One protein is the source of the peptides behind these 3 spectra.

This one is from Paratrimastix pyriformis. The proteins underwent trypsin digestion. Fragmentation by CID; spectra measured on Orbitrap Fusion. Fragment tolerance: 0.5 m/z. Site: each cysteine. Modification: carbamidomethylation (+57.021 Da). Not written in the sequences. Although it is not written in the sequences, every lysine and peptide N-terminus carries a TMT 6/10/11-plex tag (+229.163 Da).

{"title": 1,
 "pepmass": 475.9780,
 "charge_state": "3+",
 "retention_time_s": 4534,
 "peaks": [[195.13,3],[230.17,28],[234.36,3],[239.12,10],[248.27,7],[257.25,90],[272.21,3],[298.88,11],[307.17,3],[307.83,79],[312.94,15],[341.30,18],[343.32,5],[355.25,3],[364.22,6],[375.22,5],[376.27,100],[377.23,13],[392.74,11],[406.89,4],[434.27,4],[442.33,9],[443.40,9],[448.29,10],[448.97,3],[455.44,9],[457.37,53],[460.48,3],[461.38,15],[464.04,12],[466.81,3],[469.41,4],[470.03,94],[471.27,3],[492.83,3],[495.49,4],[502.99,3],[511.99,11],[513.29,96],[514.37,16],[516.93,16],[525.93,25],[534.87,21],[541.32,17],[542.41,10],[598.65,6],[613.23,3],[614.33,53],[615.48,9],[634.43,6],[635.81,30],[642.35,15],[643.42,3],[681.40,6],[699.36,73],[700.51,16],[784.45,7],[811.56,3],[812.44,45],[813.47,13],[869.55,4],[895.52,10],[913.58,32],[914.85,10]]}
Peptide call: IVVTGITHK
Estimated probability: 99%
Peak assignments: y2++ at 257.25 | y3++ at 307.83 | b5-H2O++ at 341.30 | b1 at 343.32 | y4++ at 364.22 | y1 at 376.27 | y1 iso1 at 377.23 | y5++ at 392.74 | b6++ at 406.89 | b2 at 442.33 | y6++ at 443.40 | b7-H2O++ at 448.29 | b7++ at 457.37 | parent-H2O+++ at 470.03 | y7++ at 492.83 | y2 at 513.29 | y2 iso1 at 514.37 | b8-H2O++ at 516.93 | b8++ at 525.93 | b3 at 541.32 | y3 at 614.33 | y3 iso1 at 615.48 | b4 at 642.35 | b4 iso1 at 643.42 | b5-H2O at 681.40 | b5 at 699.36 | b5 iso1 at 700.51 | y5 at 784.45 | b6 at 812.44 | b6 iso1 at 813.47 | b7-H2O at 895.52 | b7 at 913.58

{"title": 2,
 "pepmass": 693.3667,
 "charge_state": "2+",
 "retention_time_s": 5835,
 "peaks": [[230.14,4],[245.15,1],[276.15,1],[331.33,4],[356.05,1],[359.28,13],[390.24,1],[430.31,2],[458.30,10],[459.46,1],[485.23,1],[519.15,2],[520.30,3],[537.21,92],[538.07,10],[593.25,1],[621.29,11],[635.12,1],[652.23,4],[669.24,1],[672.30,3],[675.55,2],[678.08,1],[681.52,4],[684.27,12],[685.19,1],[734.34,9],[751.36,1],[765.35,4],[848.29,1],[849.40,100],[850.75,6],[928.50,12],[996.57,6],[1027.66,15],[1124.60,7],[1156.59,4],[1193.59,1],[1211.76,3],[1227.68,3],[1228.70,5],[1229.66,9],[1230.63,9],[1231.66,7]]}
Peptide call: EVYLDFQSR
Estimated probability: 99%
Peak assignments: a1 at 331.33 | b1 at 359.28 | y3 at 390.24 | a2 at 430.31 | b2 at 458.30 | b2 iso1 at 459.46 | y4-NH3 at 520.30 | y4 at 537.21 | y4 iso1 at 538.07 | b3 at 621.29 | y5 at 652.23 | parent-H2O++ at 684.27 | b4 at 734.34 | y6 at 765.35 | b5 at 849.40 | y7 at 928.50 | b6 at 996.57 | y8 at 1027.66 | b7 at 1124.60 | b8 at 1211.76

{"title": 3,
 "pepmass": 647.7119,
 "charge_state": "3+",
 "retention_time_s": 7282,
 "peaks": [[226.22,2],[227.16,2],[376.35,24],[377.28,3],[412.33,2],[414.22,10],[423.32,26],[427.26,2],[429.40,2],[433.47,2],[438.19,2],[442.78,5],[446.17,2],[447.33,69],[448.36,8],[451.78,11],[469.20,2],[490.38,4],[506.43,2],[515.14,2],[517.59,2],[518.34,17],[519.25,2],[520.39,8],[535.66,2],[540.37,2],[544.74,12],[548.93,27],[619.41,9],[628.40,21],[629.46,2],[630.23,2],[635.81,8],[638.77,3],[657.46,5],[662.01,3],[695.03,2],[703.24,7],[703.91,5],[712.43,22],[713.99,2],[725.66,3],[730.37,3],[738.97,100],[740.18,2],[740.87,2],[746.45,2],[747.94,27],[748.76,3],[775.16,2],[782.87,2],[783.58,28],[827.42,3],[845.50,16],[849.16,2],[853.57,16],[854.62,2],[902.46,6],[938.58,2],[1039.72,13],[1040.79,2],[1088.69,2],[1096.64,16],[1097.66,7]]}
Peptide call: ALTLPQWGPETAAK
Estimated probability: 99%
Peak assignments: y1 at 376.35 | y1 iso1 at 377.28 | b2 at 414.22 | y6++ at 423.32 | y7-H2O++ at 442.78 | y2 at 447.33 | y2 iso1 at 448.36 | y7++ at 451.78 | y3 at 518.34 | y3 iso1 at 519.25 | b7++ at 520.39 | y8++ at 544.74 | b8++ at 548.93 | y4 at 619.41 | b4 at 628.40 | b4 iso1 at 629.46 | y10++ at 657.46 | b10++ at 662.01 | b11++ at 712.43 | y5-H2O at 730.37 | b12-H2O++ at 738.97 | b12++ at 747.94 | b13++ at 783.58 | y6-H2O at 827.42 | y6 at 845.50 | b6 at 853.57 | b6 iso1 at 854.62 | y7 at 902.46 | b7 at 1039.72 | b7 iso1 at 1040.79 | b8 at 1096.64 | b8 iso1 at 1097.66

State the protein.
Acyl-CoA synthetase (PAPYR_4350, A0ABQ8UNM6).

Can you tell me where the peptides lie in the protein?
IVVTGITHK (78-86), EVYLDFQSR (104-112), ALTLPQWGPETAAK (665-678).

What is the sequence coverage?
32 of the 818 residues, or 4%.